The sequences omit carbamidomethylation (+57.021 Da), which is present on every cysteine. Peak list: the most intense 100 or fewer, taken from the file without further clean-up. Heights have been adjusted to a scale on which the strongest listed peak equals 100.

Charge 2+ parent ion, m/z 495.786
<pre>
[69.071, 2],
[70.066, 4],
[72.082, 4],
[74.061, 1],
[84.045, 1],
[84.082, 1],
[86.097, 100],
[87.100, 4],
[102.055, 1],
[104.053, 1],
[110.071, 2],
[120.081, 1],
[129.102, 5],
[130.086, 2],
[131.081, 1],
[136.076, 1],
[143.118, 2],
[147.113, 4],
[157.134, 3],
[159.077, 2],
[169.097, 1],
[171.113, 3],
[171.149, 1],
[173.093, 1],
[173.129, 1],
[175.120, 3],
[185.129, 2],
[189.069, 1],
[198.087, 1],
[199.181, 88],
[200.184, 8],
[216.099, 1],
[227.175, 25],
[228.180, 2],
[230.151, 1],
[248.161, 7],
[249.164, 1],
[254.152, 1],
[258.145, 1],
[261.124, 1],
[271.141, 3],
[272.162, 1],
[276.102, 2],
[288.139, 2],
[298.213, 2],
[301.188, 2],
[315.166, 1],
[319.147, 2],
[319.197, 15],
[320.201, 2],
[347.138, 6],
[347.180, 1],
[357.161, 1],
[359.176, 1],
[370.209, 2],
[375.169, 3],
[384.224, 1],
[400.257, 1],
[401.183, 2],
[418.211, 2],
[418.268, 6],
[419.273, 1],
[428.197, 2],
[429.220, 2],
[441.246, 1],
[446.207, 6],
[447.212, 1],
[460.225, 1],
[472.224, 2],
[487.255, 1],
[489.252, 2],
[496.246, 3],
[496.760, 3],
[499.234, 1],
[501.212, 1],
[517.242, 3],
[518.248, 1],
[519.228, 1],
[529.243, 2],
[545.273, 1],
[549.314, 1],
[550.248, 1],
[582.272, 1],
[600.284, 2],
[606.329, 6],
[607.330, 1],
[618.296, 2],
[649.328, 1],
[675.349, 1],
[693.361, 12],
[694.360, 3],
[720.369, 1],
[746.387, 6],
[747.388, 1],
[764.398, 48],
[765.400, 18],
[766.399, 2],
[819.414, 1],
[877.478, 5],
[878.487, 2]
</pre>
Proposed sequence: IIASGMVATK (very high)
Chemical formula: C43H79N11O13S
Theoretical neutral mass: 989.5580 Da
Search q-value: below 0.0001
Source protein: Formyl-CoA transferase (FRAAL0382, Q0RTP0)
Taxon: Frankia alni
Order not fixed by the main ion series: G5-M6
Fragment ions:
- 72.082: immonium V
- 74.061: immonium T
- 84.082: immonium K-NH3
- 86.097: immonium L/I
- 87.100: immonium L/I isotope
- 104.053: immonium M
- 129.102: y1-H2O+
- 130.086: y1-NH3+
- 131.081: internal AS-CO
- 143.118: internal VA-CO
- 147.113: y1+
- 157.134: internal IA-CO
- 159.077: internal AS
- 171.113: internal VA
- 173.093: internal AT
- 185.129: internal IA
- 189.069: internal GM
- 198.087: internal ASG-H2O
- 199.181: a2+
- 200.184: a2+ isotope
- 216.099: internal ASG
- 227.175: b2+
- 228.180: b2+ isotope
- 230.151: y2-H2O+
- 248.161: y2+
- 249.164: y2+ isotope
- 254.152: internal IAS-H2O
- 272.162: internal IAS
- 276.102: internal SGM
- 288.139: internal GMV
- 298.213: b3+
- 301.188: y3-H2O+
- 319.197: y3+
- 320.201: y3+ isotope
- 347.138: internal ASGM
- 347.180: y7++
- 359.176: internal GMVA
- 375.169: internal SGMV
- 400.257: y4-H2O+
- 418.268: y4+
- 419.273: y4+ isotope
- 606.329: y6+
- 607.330: y6+ isotope
- 675.349: y7-H2O+
- 693.361: y7+
- 694.360: y7+ isotope
- 746.387: y8-H2O+
- 747.388: y8-H2O+ isotope
- 764.398: y8+
- 765.400: y8+ isotope
- 766.399: y8+ 2nd isotope
- 877.478: y9+
- 878.487: y9+ isotope

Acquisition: The sample analysed here came from Frankia alni ACN14a. Recorded for this sample: strain: ACN14a. Peptides were produced with trypsin as the protease. The instrument used was Q Exactive.